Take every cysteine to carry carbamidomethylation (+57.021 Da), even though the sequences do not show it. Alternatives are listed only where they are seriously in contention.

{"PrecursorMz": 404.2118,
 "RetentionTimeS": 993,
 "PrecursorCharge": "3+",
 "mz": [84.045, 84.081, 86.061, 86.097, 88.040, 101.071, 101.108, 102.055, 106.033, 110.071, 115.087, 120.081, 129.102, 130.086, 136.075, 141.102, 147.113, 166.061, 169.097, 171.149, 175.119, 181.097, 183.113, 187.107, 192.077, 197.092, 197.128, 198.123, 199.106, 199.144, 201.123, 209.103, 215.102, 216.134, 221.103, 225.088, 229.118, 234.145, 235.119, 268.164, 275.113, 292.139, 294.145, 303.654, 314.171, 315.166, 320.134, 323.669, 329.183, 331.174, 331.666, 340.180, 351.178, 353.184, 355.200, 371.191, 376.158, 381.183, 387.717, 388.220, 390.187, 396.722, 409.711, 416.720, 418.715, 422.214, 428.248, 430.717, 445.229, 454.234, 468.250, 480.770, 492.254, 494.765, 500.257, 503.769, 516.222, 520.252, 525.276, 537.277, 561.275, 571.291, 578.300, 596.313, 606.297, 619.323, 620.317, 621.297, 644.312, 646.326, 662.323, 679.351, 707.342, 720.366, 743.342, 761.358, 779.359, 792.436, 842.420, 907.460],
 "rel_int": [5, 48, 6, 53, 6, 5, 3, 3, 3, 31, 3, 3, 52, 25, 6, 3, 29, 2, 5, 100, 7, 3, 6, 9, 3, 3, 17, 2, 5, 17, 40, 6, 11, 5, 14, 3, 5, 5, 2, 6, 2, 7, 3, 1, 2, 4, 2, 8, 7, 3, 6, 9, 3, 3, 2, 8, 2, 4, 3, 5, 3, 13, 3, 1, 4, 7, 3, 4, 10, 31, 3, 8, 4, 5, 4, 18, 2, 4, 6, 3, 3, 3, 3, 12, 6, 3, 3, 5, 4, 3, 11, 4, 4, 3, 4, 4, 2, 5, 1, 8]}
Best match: RFSISLACEK
Posterior probability: 0.60
Competing matches: SSRHSDLPPSK (0.05); anything else (0.35)
Different peptides fit this precursor.
Neutral mass: 1209.614 Da
Peaks accounted for, taking the likeliest candidate:
84.045  imm E-H2O
84.081  imm K-NH3
86.097  imm L/I
101.108  imm K
102.055  imm E
120.081  imm F
129.102  y1-H2O
130.086  y1-NH3
147.113  y1
388.220  b7^2
445.229  y8-H2O^2
454.234  y8^2
468.250  b8^2
620.317  y5
707.342  y6
907.460  y8

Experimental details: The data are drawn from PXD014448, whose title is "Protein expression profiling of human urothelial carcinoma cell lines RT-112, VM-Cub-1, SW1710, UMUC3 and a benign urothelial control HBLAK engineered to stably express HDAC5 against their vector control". Material from Homo sapiens was analysed. The study examines how stable lentiviral overexpression of HDAC5 changes the proteome of four urothelial carcinoma cell lines (RT112, VM-Cub-1, SW1710, UM-UC-3), each compared with its vector-only control. A benign immortalized urothelial cell line (HBLAK) with vector only was included as a non-cancerous reference. Sample conditions: strain: UM-UC-3; material: cultured cells; genotype: HDAC5 overexpression (lentiviral); health: urothelial carcinoma; medium: DMEM GlutaMAX with 10% fetal calf serum. Proteolysis was carried out with trypsin. Mass spectrometer Q Exactive, fragmentation HCD.